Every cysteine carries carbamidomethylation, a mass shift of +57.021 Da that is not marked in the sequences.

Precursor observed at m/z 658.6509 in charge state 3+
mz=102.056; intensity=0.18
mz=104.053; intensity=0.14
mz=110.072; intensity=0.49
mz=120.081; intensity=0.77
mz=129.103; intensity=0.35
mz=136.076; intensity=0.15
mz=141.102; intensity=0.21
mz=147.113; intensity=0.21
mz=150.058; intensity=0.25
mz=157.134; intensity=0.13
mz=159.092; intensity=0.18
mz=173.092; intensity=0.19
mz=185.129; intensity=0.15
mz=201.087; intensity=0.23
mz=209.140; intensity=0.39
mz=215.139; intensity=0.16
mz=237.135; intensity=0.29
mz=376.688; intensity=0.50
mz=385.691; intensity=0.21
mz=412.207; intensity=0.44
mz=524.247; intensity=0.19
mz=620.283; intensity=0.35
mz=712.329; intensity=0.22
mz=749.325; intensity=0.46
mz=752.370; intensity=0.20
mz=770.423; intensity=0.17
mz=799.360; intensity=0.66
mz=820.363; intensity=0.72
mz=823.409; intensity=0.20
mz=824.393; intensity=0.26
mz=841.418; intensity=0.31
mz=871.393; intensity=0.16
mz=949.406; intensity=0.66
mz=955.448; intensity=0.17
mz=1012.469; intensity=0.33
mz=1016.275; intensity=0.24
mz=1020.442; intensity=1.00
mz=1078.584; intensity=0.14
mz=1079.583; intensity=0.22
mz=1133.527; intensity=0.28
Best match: QNANLQTAIAEAEQRGEM 90%
Modifications: none; Error: +1.8 ppm; Explained intensity: 41%; Bond coverage: 7 of 17; Neutral mass: 1972.931 Da
Peak identities: 102.056 = imm. E | 104.053 = imm. M | 150.058 = y1 | 524.247 = b5-NH3 | 620.283 = y5 | 749.325 = y6 | 752.370 = b7-H2O | 820.363 = y7 | 823.409 = b8-H2O | 824.393 = b8-NH3 | 841.418 = b8 | 949.406 = y8 | 1020.442 = y9 | 1133.527 = y10

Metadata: The biological material was derived from Homo sapiens. The sample: material: saliva; clinical group: healthy; fraction: 3. Ion dissociation was performed by HCD.